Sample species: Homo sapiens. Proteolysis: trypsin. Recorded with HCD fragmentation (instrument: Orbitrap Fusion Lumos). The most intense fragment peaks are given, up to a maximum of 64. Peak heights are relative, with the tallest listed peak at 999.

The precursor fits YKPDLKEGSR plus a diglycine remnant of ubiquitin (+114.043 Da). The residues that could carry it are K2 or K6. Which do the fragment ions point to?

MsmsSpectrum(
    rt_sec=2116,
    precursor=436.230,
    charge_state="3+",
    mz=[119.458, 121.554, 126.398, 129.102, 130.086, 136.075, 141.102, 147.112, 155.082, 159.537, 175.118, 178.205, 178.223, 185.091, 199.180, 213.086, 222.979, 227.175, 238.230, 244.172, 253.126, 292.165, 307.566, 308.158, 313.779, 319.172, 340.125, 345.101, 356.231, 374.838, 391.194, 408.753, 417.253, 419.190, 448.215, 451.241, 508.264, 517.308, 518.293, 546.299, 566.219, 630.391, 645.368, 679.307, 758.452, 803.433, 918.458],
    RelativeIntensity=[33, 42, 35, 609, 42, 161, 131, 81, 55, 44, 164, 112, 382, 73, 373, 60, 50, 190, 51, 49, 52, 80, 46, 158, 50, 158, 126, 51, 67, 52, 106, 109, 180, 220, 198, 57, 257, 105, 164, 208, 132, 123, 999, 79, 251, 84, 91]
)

Evidence: y8^2 at 508.264, y6 at 803.433 and y7 at 918.458. Fits K6. Does not fit K2. The modification is on K6: YKPDLK[GG]EGSR.

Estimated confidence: confident
Fragment assignments:
mz,ion
175.118,y1
319.172,y3
448.215,y4
803.433,y6
918.458,y7
508.264,y8^2
292.165,b2
136.075,immonium Y